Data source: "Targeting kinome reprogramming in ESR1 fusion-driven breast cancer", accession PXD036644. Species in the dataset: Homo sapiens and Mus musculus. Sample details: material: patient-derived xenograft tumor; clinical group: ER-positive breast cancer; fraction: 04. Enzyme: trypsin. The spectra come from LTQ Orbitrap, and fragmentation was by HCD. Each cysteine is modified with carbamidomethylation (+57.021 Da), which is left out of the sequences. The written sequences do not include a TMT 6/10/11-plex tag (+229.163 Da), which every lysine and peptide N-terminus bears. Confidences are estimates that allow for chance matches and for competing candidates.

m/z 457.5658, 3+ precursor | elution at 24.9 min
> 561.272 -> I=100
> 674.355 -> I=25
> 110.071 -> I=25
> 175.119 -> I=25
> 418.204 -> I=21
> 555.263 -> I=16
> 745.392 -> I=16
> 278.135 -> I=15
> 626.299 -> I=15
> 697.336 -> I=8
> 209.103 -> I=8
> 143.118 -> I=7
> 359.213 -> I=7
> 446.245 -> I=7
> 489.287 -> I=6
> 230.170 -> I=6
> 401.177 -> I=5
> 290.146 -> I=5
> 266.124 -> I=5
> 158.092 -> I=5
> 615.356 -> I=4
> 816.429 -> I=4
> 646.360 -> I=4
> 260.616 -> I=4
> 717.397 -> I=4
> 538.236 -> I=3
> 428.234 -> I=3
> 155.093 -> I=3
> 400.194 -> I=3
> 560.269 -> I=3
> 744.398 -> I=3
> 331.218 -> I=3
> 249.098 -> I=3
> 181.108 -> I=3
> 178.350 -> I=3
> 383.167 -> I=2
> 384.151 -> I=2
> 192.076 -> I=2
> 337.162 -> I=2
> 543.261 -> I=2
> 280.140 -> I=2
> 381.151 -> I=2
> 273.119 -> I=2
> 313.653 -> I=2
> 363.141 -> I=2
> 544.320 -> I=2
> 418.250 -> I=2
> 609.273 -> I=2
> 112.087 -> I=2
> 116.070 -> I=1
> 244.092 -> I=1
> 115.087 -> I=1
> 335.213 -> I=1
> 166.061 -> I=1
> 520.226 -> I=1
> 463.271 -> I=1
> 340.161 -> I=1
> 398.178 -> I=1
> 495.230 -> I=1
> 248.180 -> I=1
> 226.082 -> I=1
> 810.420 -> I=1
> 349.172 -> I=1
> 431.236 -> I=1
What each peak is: y1 (175.119), y2 (290.146), y3 (418.204), y4 (555.263), y4 2+ (278.135), y5 (626.299), y5 2+ (313.653), y6 (697.336), y6 2+ (349.172), y7 (810.420), b1 (359.213), b2 (446.245), b3 (561.272), b4 (674.355), b5 (745.392), b6 (816.429), y1-NH3 (158.092), y2-NH3 (273.119), y3-H2O (400.194), y3-NH3 (401.177), y4-NH3 (538.236), y5-NH3 (609.273), b2-H2O (428.234), b3-H2O (543.261), a1 (331.218), a2 (418.250), a4 (646.360), a5 (717.397), int AH-CO (181.108), int AH (209.103), int QD (244.092), int HQ (266.124), int AAH (280.140), int AHQ (337.162), int HQD (381.151), immonium H (110.071), immonium R-NH3 (112.087), tag ion (230.170)
Candidates:
1. ESDLAAHQDR (99%)
Modifications: only the fixed ones; Mass error: -2.4 ppm; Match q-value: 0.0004; Termini: one end was not made by the enzyme